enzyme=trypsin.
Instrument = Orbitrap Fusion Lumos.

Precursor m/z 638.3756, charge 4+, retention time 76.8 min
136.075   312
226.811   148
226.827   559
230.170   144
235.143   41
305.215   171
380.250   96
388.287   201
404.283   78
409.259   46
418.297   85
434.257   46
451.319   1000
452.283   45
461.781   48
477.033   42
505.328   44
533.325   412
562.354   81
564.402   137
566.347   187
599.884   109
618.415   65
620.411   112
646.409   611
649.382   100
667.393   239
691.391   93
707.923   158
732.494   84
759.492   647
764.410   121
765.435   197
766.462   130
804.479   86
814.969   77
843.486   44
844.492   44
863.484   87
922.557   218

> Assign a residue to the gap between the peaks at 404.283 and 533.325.
A gap of 129.042 fits glutamate (E), residue mass 129.043.

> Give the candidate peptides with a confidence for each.
1. [TMTpro]-VEIIYVDSEK[TMTpro]VTDK[TMTpro] - 0.99

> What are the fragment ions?
y1 (451.319); y2 (566.347); y3 (667.393); y4 (766.462); y5²⁺ (599.884); y7²⁺ (707.923); y8²⁺ (765.435); y9²⁺ (814.969); b1 (404.283); b2 (533.325); b3 (646.409); b4 (759.492); b5 (922.557); y3-H2O (649.382); a2 (505.328); a3 (618.415); internal EK[TMTpro] (562.354); internal DSEK[TMTpro] (764.410); immonium Y (136.075); whole tag (305.215)

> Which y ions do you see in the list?
y1, y2, y3, y4, y5, y7, y8 and y9.